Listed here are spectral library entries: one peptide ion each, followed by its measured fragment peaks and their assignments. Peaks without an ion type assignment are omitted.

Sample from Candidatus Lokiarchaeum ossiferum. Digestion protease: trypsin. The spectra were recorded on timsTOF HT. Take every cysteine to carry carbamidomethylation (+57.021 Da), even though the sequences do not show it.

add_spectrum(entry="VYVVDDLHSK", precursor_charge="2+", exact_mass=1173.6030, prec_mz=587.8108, peak_list={
    912.480: (100, "y8"),
    813.411: (92, "y7"),
    714.340: (47, "y6"),
    263.138: (18, "b2"),
    1075.541: (15, "y9"),
    235.139: (12, "a2"),
    362.205: (11, "b3"),
    599.317: (10, "y5"),
    795.400: (5, "y7-H2O"),
    484.291: (5, "y4"),
    371.197: (4, "y3"),
    529.754: (3, "y9-NH3²⁺"),
    538.277: (3, "y9²⁺"),
    429.196: (3, "int(VVDD)"),
    477.236: (3, "int(YVVD)"),
    1057.547: (2, "y9-H2O"),
    245.124: (2, "b2-H2O"),
    443.211: (2, "int(VDDL)"),
    894.467: (2, "y8-H2O")
})
Estimated confidence: almost certain

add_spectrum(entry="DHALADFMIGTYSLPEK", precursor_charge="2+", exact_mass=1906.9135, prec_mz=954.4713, peak_list={
    945.961: (100, "precursor-NH3²⁺"),
    373.204: (88, "y3"),
    508.252: (76, "b5"),
    437.213: (72, "b4"),
    901.405: (69, "b8"),
    324.127: (44, "b3"),
    507.736: (41, "b9²⁺"),
    894.465: (33, "y8"),
    736.394: (30, "y6"),
    1138.590: (28, "y10")
})
Estimated confidence: highly likely

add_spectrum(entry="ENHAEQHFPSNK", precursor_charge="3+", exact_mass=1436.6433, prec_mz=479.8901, peak_list={
    445.244: (100, "y4"),
    474.552: (52, "precursor-NH3³⁺ isotope"),
    592.306: (51, "y5"),
    473.891: (48, "precursor-H2O³⁺"),
    398.859: (45, "y10³⁺"),
    474.216: (34, "precursor-NH3³⁺"),
    348.186: (32, "y3"),
    709.292: (32, "b6"),
    581.237: (30, "b5"),
    466.209: (27, "int(HAEQ)"),
    563.218: (21, "b5-H2O"),
    427.233: (19, "y4-H2O"),
    637.760: (19, "b11-NH3²⁺"),
    428.210: (18, "y4-NH3"),
    975.403: (18, "b8-H2O"),
    423.677: (17, "b7²⁺"),
    381.154: (14, "b3")
})
Estimated confidence: almost certain

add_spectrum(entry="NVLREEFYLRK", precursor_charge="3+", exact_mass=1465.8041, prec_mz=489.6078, peak_list={
    627.357: (100, "y9²⁺"),
    579.361: (40, "y4"),
    363.718: (12, "y5²⁺"),
    660.860: (10, "b10²⁺"),
    618.855: (10, "y9-NH3²⁺"),
    726.436: (9, "y5"),
    484.256: (8, "y7-NH3²⁺"),
    741.376: (7, "b6"),
    676.896: (7, "y10²⁺"),
    870.445: (7, "b7-H2O"),
    416.302: (7, "y3"),
    483.599: (6, "precursor-H2O³⁺"),
    570.806: (6, "y8²⁺"),
    197.091: (6, "b2-NH3"),
    399.238: (6, "int(LRE)"),
    561.802: (5, "y8-H2O²⁺")
})
Estimated confidence: almost certain